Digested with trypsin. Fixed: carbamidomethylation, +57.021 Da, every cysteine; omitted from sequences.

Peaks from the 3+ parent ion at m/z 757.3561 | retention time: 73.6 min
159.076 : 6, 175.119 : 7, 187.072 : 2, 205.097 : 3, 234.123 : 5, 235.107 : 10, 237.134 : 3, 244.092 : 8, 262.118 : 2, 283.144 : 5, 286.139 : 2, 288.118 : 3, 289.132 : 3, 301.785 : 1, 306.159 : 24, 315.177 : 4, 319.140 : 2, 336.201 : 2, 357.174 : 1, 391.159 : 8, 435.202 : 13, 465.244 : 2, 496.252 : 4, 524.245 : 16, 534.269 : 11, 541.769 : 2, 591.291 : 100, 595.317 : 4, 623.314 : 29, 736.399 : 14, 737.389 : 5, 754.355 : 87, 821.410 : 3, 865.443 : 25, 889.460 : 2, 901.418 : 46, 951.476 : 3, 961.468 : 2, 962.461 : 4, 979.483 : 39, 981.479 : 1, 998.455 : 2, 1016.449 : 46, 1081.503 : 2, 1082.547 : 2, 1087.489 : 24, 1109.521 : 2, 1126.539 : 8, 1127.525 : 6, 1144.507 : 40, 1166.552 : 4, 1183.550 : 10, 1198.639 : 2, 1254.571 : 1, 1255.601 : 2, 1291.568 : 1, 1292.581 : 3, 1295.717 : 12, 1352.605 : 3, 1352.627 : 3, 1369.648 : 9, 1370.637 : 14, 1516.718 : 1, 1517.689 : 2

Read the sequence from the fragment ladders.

From precursor m/z 757.3561 and charge 3+, the neutral mass comes to 2269.046 Da.

y series, C-terminal end first, starting from the mass of water plus a proton (19.018):
y1 175.119: +156.101 = R
y2 306.159: +131.040 = M
y3 435.202: +129.043 = E
y4 534.269: +99.067 = V
y5 591.291: +57.022 = G
y6 754.355: +163.064 = Y
y7 901.418: +147.063 = F
y8 1016.449: +115.031 = D
y9 1087.489: +71.040 = A
y10 1144.507: +57.018 = G
y11 1291.568: +147.061 = F
Delta (MH+ - last y): 978.49 = an unread stretch

The b series goes from the N-terminus, and its starting value is a proton (1.007):
b2 159.076: +158.069 = possibly A + S, or G + T
b3 288.118: +129.042 = E
b5 524.245: +236.127 = possibly H + V
b6 623.314: +99.069 = V
b7 736.399: +113.085 = L/I
b8 865.443: +129.044 = E
b9 979.483: +114.040 = N
b ion 1369.648: +390.165 = an unread stretch
b ion 1516.718: +147.070 = F

These singly charged ions give only part of the sequence: [gap 158.069]E[gap 236.127]VLENFGADFYGVEMR. Each L may be isoleucine.

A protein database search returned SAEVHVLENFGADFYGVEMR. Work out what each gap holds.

SA accounts for the 158.069 gap (calc. 158.069).
VH accounts for the 236.127 gap (calc. 236.127).
Total: 2269.047 Da calculated, 2269.046 Da from the precursor.

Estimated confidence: 99%
Ions assigned: b2 159.076; y1 175.119; internal AD 187.072; internal FG 205.097; internal NF-CO 234.123; internal VH 237.134; internal EN 244.092; internal NF 262.118; internal GVE 286.139; b3 288.118; y2-NH3 289.132; y2 306.159; internal NFG 319.140; internal VHV 336.201; internal LEN 357.174; internal ENF 391.159; y3 435.202; internal EVHV 465.244; a5 496.252; b5 524.245; y4 534.269; y5 591.291; a6 595.317; b6 623.314; b7 736.399; y6 754.355; b8 865.443; y7 901.418; b9-H2O 961.468; b9-NH3 962.461; b9 979.483; y8 1016.449; y9 1087.489; b10-NH3 1109.521; y10 1144.507; b11-NH3 1166.552; y11 1291.568; b13-NH3 1352.605; b13 1369.648; b14 1516.718